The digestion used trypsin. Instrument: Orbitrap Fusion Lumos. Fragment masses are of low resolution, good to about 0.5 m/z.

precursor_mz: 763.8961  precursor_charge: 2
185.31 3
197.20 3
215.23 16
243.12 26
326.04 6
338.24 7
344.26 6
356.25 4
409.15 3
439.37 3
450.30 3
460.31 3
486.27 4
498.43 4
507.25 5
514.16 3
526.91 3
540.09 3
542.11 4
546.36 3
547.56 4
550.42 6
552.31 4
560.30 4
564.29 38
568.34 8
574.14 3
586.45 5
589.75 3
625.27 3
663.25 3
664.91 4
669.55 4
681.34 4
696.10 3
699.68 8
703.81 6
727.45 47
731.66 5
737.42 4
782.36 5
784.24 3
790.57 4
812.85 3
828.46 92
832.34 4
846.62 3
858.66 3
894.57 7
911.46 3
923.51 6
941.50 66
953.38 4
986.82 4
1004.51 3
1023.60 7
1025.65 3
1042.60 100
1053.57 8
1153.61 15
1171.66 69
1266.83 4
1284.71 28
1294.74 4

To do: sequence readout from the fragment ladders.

Precursor m/z 763.8961 at 2+ works out to 1525.778 Da neutral mass.

From the C-terminus, the y series, with water plus one proton (19.018) as its origin:
y ion 450.30: +431.28 = a stretch that the mass alone does not identify
y ion 507.25: +56.95 = G
y ion 564.29: +57.04 = G
y ion 727.45: +163.16 = Y
y ion 828.46: +101.01 = T
y ion 941.50: +113.04 = L/I
y ion 1042.60: +101.10 = T
y ion 1171.66: +129.06 = E
y ion 1284.71: +113.05 = L/I
MH+ minus the last y ion: 242.07 = a gap consistent with E + L/I, or K/Q + N

b ladder, starting at 1.007 for a proton, read from the N-terminus:
b2 243.12: +242.11 = a gap consistent with E + L/I, or K/Q + N
b3 356.25: +113.13 = L/I

Sequence with mass gaps: [gap 242.11]LETLTYGG[gap 431.28]. I and L are not distinguished.

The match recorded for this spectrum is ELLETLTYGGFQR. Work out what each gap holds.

Gap 242.11 -> EL (242.127)
Gap 431.28 -> FQR (431.228)
The whole peptide comes to 1525.778 Da, against 1525.778 measured.

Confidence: 0.99
Assigned peaks: 215.23 [a(2)], 243.12 [b(2)], 338.24 [b(3)-H2O], 356.25 [b(3)], 450.30 [y(3)], 507.25 [y(4)], 546.36 [y(5)-H2O], 564.29 [y(5)], 568.34 [b(5)-H2O], 681.34 [b(6)-H2O], 727.45 [y(6)], 828.46 [y(7)], 923.51 [y(8)-H2O], 941.50 [y(8)], 1025.65 [y(9)-NH3], 1042.60 [y(9)], 1153.61 [y(10)-H2O], 1171.66 [y(10)], 1284.71 [y(11)]